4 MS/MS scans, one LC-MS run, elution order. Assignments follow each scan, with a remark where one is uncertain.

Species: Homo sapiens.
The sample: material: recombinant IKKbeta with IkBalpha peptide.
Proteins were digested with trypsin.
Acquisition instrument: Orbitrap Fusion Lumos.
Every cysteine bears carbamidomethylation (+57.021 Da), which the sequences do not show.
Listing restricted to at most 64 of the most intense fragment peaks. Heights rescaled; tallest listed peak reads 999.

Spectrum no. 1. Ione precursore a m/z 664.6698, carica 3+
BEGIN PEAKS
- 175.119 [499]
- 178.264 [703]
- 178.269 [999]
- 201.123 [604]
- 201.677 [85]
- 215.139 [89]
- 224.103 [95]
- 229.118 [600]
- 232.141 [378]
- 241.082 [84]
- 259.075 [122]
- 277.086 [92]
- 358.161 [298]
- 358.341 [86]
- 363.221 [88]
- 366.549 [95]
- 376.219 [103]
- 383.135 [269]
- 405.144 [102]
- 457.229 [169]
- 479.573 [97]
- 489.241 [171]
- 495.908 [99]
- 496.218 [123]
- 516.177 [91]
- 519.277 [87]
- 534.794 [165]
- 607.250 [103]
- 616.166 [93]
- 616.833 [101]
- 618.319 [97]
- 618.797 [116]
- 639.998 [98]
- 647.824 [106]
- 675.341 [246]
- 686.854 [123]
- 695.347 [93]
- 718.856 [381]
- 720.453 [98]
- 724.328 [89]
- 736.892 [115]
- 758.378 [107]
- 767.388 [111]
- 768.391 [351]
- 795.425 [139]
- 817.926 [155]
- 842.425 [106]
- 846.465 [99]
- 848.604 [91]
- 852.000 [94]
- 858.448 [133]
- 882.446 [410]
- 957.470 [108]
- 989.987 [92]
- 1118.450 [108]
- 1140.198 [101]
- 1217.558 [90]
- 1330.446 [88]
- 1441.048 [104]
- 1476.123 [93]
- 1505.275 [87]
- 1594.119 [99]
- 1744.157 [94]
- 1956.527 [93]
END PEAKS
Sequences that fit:
1. VEEVVSLM(ox)NEDEKTVVR, probability 0.99
Formula: C83H142N22O32S
Mass error: -0.3 ppm
Explained intensity: 36%
Cleavages seen: 8 of 16
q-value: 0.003
Explained peaks: y1 (175.119), a2 (201.123), b2 (229.118), b3 (358.161), b4 (457.229), y10++ (618.797), y11++ (675.341), y12-CH4SO++ (686.854), y12++ (718.856), y13++ (768.391), y14++ (817.926), y7 (846.465), y15++ (882.446)

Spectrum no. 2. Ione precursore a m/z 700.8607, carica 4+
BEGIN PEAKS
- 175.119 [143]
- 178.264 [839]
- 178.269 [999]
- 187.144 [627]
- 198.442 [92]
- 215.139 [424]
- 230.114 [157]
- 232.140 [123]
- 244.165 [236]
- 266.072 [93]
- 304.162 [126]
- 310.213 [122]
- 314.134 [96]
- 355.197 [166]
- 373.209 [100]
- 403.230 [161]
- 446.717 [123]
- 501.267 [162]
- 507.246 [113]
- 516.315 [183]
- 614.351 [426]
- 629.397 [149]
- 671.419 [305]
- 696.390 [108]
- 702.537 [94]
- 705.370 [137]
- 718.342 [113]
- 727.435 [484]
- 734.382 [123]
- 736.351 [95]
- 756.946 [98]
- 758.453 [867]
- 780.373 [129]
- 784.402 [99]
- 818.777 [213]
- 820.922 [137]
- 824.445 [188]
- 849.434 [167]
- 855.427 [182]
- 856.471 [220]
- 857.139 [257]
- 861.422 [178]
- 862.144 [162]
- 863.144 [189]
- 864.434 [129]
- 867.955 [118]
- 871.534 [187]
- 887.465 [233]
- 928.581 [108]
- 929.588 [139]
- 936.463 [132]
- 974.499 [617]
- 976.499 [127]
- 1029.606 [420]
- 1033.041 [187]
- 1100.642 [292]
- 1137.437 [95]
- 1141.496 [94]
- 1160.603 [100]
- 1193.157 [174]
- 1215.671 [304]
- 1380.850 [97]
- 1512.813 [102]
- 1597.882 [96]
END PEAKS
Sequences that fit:
1. ITYETQISPRPQPESVSCILQEPK, probability 0.99
Formula: C122H198N32O41S
Mass error: +0.9 ppm
Explained intensity: 37%
Cleavages seen: 14 of 23
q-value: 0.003
Explained peaks: a2 (187.144), b2 (215.139), y2 (244.165), internal-PES (314.134), y3-H2O (355.197), y3 (373.209), y4 (501.267), b4 (507.246), y5 (614.351), internal-PRPQPE (705.370), b6-H2O (718.342), y6 (727.435), b6 (736.351), b14++ (820.922), b7 (849.434), b15-H2O++ (855.427), b15++ (864.434), y7 (887.465), b8 (936.463), y8 (974.499), y17++ (976.499), y18++ (1033.041), y10 (1160.603)

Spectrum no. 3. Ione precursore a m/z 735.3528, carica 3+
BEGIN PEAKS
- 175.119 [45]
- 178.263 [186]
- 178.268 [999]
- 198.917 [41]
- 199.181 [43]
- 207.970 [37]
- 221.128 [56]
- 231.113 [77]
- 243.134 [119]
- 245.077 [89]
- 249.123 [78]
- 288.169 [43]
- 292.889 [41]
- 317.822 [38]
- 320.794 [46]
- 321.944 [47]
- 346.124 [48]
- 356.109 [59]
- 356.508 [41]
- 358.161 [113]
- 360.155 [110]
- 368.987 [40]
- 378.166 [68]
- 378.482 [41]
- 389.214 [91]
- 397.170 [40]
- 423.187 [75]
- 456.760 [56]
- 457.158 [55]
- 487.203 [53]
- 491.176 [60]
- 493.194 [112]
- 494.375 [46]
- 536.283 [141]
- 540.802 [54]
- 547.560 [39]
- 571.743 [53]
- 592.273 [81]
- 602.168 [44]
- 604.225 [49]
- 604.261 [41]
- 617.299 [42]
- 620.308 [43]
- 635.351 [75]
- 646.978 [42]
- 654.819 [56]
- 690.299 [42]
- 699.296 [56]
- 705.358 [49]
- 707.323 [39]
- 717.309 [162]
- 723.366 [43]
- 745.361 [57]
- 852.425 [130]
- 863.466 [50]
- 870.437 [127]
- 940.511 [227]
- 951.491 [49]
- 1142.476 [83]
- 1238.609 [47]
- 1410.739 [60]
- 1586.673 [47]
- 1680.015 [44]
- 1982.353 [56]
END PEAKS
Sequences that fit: no reliable match

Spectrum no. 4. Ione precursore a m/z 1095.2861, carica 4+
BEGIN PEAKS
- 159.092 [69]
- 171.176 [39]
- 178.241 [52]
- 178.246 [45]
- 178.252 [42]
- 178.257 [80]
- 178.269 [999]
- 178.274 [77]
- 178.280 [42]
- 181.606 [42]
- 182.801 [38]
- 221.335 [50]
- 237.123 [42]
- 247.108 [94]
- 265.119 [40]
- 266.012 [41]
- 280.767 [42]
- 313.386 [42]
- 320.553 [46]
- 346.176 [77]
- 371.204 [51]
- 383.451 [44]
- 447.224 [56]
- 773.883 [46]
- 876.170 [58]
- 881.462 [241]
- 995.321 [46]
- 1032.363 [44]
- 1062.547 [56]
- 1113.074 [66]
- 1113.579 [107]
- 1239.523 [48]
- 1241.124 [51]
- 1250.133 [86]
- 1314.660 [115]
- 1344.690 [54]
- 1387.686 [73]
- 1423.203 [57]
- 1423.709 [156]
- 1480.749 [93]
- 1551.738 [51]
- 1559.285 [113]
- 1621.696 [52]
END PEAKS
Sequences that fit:
1. YTVTVDYWSFGTLAFECITGFRPFLPNWQPVQWHSK, probability 0.60
2. other, probability 0.40
Explained peaks: imm. W (159.092), a2 (237.123), b2-H2O (247.108), b2 (265.119), b3-H2O (346.176), y3 (371.204), b4-H2O (447.224), y7 (881.462), y17++ (1062.547), y18++ (1113.074), y18++ isotope (1113.579), y20-NH3++ (1241.124), y22++ (1387.686), y23++ (1423.203), y23++ isotope (1423.709)